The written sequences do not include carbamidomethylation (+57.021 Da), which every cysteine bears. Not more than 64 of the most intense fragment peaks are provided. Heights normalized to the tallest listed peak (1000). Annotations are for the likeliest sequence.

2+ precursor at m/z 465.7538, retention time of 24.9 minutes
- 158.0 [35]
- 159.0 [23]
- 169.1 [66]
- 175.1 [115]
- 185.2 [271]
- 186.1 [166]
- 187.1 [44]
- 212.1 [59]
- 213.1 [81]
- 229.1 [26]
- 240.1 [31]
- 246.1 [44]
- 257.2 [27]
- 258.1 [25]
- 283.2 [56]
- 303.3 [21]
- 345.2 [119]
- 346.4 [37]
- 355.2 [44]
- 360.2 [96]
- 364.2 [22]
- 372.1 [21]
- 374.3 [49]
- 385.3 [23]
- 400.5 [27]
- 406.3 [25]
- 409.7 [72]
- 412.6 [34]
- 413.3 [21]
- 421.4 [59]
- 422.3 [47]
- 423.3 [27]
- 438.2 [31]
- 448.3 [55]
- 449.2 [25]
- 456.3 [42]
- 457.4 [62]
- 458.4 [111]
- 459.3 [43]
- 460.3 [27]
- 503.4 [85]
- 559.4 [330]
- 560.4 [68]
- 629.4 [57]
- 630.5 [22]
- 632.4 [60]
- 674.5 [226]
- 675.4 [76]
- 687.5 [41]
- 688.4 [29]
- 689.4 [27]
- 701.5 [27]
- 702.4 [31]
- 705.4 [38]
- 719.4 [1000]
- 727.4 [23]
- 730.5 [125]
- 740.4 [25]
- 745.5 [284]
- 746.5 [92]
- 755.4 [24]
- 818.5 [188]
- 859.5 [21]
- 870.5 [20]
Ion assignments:
- b(2)-NH3, 169.1
- y(1), 175.1
- b(2), 186.1
- b(3)-NH3, 240.1
- y(2), 246.1
- b(3), 257.2
- y(3), 345.2
- b(4)-NH3, 355.2
- b(4), 372.1
- b(5)-NH3, 456.3
- y(4), 458.4
- y(4) isotope, 459.3
- y(5), 559.4
- y(5) isotope, 560.4
- y(6), 674.5
- y(6) isotope, 675.4
- y(7)-H2O, 727.4
- y(7), 745.5
- y(7) isotope, 746.5
- y(8), 859.5
Rank 1: ANADTIVAR - near certain, 99%
Mods: none; Elemental formula: C38H67N13O14; Calculated monoisotopic mass: 929.4930 Da; Mass error: +0.0 ppm; Share of listed intensity explained: 38%; Backbone bonds with an ion: 8 of 8; Order not fixed by the main ion series: none

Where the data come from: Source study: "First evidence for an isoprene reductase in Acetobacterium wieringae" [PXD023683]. Conditions of this sample: organism: enrichment culture (Acetobacterium wieringae and Comamonas sp.); material: cells; medium: H2/bicarbonate minimal medium; treatment: isoprene; time: 10 days. The digestion used trypsin. Instrument: Orbitrap Fusion Lumos, HCD. Fragment m/z values are accurate only to about 0.5.